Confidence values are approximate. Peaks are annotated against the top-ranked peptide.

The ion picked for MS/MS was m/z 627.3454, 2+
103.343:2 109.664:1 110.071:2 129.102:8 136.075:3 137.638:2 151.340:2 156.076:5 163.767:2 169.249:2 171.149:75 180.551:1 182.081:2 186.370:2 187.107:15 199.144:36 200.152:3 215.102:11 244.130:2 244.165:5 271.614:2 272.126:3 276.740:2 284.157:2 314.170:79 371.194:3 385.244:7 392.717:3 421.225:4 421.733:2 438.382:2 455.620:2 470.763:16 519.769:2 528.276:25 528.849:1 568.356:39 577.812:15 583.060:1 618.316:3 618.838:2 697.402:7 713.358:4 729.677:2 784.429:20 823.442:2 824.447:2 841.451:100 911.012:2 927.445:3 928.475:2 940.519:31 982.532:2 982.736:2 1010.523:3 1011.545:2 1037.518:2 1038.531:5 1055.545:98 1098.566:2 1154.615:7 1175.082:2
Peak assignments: 244.165: y2 +PK, 568.356: y5 +PRA, 697.402: y6 +E, 784.429: y7 +S, 392.717: y7++, 841.451: y8 +G, 421.225: y8++, 940.519: y9 +V, 470.763: y9++, 1055.545: y10 +D, 528.276: y10++, 1154.615: y11 +V, 577.812: y11++, 199.144: b2 +VV, 314.170: b3 +D, 1010.523: b10, 129.102: y1-H2O, 823.442: y8-H2O, 171.149: a2, 982.532: a10, 187.107: internal VD-CO, 215.102: internal VD, 244.130: internal VGS, 272.126: internal DVG, 371.194: internal VDVG
Match: VVDVGSEPRAPK [secure]
PTMs: none
Theoretical neutral mass: 1252.6776 Da
Intensity explained: 88%
Bonds covered: 8 of 11
Protein's organism: Homo sapiens
Measured neutral mass: 1252.676 Da

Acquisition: The sample under study is from Homo sapiens. These are HCD spectra.